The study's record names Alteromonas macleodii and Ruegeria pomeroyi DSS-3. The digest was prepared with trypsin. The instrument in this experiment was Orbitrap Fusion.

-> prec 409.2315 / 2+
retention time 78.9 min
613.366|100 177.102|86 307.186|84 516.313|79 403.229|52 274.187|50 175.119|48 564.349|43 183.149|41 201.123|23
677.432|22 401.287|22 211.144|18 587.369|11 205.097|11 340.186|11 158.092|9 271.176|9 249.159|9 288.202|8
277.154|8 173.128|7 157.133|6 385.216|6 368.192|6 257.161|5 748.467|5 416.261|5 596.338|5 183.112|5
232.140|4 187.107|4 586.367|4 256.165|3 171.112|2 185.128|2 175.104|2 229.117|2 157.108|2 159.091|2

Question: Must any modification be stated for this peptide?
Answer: Nope.

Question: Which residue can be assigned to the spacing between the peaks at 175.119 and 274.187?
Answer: The interval measures 99.068 and matches valine (V), residue mass 99.068.

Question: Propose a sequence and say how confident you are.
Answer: GFPLEVR
Match probability: 99%
Other candidates: n/a

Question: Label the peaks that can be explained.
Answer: y1 +R 175.12; y2 +V 274.19; y3 +E 403.23; y4 +L 516.31; y5 +P 613.37; y5 2+ 307.19; b2 +GF 205.10; y1-H2O 157.11; y1-NH3 158.09; y2-NH3 257.16; y3-H2O 385.22; y5-NH3 596.34; a2 177.10; int PL-CO 183.15; int EV-CO 201.12; int PL 211.14; int EV 229.12; int PLE 340.19

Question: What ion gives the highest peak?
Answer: m/z 613.366 corresponds to y5, i.e. the last 5 residues (PLEVR), charge 1+.

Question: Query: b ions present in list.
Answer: b2.

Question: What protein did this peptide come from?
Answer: Transcription-repair-coupling factor (mfd, Q5LRQ1, Ruegeria pomeroyi), residues 663 to 669.